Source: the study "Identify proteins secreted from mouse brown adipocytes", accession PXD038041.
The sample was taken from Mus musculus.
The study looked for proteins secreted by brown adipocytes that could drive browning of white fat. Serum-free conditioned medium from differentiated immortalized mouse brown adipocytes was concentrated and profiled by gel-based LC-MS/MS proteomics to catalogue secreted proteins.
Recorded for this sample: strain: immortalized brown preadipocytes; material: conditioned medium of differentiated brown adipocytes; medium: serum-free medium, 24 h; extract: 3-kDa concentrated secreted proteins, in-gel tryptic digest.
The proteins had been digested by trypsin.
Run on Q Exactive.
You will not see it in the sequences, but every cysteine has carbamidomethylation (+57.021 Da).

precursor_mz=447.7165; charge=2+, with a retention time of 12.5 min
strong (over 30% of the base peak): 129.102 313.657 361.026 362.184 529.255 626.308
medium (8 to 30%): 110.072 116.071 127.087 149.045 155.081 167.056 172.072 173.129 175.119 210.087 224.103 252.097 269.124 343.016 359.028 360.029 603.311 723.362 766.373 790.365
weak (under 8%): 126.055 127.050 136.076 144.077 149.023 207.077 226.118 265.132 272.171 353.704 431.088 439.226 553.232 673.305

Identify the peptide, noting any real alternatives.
{"NGPPPCPR": "near certain, 99%"}

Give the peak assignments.
m/z 127.087: internal-GP-CO
m/z 144.077: a2
m/z 155.081: internal-GP
m/z 172.072: b2
m/z 175.119: y1
m/z 252.097: b3-NH3
m/z 265.132: y4^2
m/z 269.124: b3
m/z 272.171: y2
m/z 313.657: y5^2
m/z 362.184: y6^2
m/z 529.255: y4
m/z 626.308: y5
m/z 723.362: y6

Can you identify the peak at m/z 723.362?
Ion: y6. m/z: 723.362. Corresponds to the last 6 residues (PPPCPR), charge 1+.